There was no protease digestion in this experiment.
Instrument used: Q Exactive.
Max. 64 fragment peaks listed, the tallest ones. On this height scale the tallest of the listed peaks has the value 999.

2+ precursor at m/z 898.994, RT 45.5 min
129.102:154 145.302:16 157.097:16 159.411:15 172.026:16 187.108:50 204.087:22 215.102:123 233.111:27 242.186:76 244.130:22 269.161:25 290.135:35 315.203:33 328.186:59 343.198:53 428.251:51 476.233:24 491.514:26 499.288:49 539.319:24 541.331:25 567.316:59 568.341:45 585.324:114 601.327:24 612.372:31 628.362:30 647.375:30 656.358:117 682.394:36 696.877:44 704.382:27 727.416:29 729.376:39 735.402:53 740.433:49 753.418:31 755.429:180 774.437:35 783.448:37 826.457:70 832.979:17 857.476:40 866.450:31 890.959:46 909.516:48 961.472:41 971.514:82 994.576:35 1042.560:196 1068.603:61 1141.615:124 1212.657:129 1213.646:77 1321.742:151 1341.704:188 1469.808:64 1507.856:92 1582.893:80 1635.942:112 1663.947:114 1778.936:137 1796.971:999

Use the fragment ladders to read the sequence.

Taking the precursor at m/z 898.994 with its charge of 2+, we get a neutral mass of 1795.973 Da.

y-ion ladder, read starting at the C-terminus, from H2O plus a proton (19.018):
y2 233.111: +214.093 = a gap that fits D + V (order open)
y3 290.135: +57.024 = G
y? 476.233: +186.098 = a gap that fits W, or S + V (order open)
y? 729.376: +253.143 = a gap that fits P + R (order open)
y? 857.476: +128.100 = K
y? 971.514: +114.038 = N
y? 1042.560: +71.046 = A
y? 1141.615: +99.055 = V
y? 1212.657: +71.042 = A
y? 1341.704: +129.047 = E
y? 1469.808: +128.104 = K
y? 1582.893: +113.085 = L/I
What remains between the final y ion and the whole peptide (MH+)? 214.09 = a gap that fits D + V (order open)

The b ions, taken from the N-terminus, build up from a proton (1.007):
b2 215.102: +214.095 = a gap that fits D + V (order open)
b3 328.186: +113.084 = L/I
b5 585.324: +257.138 = a gap that fits E + K, or R + T (order open)
b6 656.358: +71.034 = A
b7 755.429: +99.071 = V
b8 826.457: +71.028 = A
b10 1068.603: +242.146 = a gap that fits E + L/I, or K + N (order open)
b? 1321.742: +253.139 = a gap that fits P + R (order open)
b? 1507.856: +186.114 = a gap that fits S + V (order open)
b? 1663.947: +156.091 = a gap that fits R, or G + V (order open)
Subtracting water and the last b ion from MH+: 115.02 = D

b 1663.947 plus y 233.111 differs from the neutral mass plus two protons by 99.07 = V

Sequence with mass gaps: [214.095]LKEAVANK[253.139][186.114]GVD. Read L as L or I.

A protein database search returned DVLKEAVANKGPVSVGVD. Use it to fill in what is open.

DV weighs 214.095, for the gap of 214.095.
GPV weighs 253.143, for the gap of 253.139.
SV weighs 186.100, for the gap of 186.114.
The peptide's calculated mass is 1795.968 Da.

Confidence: 0.99
Peaks accounted for:
129.102 → internal-VG-CO
157.097 → internal-VG
187.108 → a2
215.102 → b2
233.111 → y2
242.186 → internal-LK
244.130 → internal-SVG
290.135 → y3
328.186 → b3
343.198 → internal-VSVG
428.251 → internal-KEAV
476.233 → y5
539.319 → internal-PVSVGV
567.316 → b5-H2O
585.324 → b5
628.362 → a6
656.358 → b6
729.376 → y8
735.402 → y15^2+
755.429 → b7
774.437 → b16-NH3^2+
826.457 → b8
832.979 → y17-NH3^2+
857.476 → y9
971.514 → y10
1042.560 → y11
1068.603 → b10
1141.615 → y12
1212.657 → y13
1321.742 → b13
1341.704 → y14
1469.808 → y15
1507.856 → b15
1582.893 → y16
1635.942 → a17
1663.947 → b17
1796.971 → p